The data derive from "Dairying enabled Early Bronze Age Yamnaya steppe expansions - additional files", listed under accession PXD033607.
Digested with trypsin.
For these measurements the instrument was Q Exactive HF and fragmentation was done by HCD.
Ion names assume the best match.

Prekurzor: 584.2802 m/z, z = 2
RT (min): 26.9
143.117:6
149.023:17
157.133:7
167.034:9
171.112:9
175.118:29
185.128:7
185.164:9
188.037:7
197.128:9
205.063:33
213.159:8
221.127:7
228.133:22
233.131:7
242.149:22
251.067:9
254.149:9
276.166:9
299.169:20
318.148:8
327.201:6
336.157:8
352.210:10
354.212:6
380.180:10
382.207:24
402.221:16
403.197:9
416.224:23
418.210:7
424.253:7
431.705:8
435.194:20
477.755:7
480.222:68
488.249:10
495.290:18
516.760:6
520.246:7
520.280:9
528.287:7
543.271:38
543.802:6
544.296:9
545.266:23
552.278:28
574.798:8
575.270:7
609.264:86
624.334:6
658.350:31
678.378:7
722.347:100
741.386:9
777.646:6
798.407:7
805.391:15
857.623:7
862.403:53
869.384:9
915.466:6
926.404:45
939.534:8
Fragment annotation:
- 175.118: y1 +R
- 276.166: y2 +T
- 480.222: y4 +GM[+15.9949]
- 609.264: y5 +E
- 722.347: y6 +L
- 869.384: y7 +M[+15.9949]
- 435.194: y7 2+
- 926.404: y8 +G
- 520.246: y9 2+ +L
- 242.149: b3 +AGL
- 299.169: b4 +G
- 416.224: y4-CH4SO
- 545.266: y5-CH4SO
- 658.350: y6-CH4SO
- 403.197: y7-CH4SO 2+
- 862.403: y8-CH4SO
- 488.249: y9-CH4SO 2+
- 382.207: b5-CH4SO
- 495.290: b6-CH4SO
- 624.334: b7-CH4SO
- 552.278: precursor-CH4SO 2+
- 575.270: precursor-H2O 2+
- 228.133: internal GLG
- 318.148: internal LGM[+15.9949]
Best match: AGLGM[+15.9949]LEGM[+15.9949]TR
Conf.: confident
Close rivals: none close
PTMs: oxidation on M5 and oxidation on M9
Calculated monoisotopic mass: 1166.5424 Da
Error: +3.0 ppm
Order taken from the database: A1-G2, G8-M9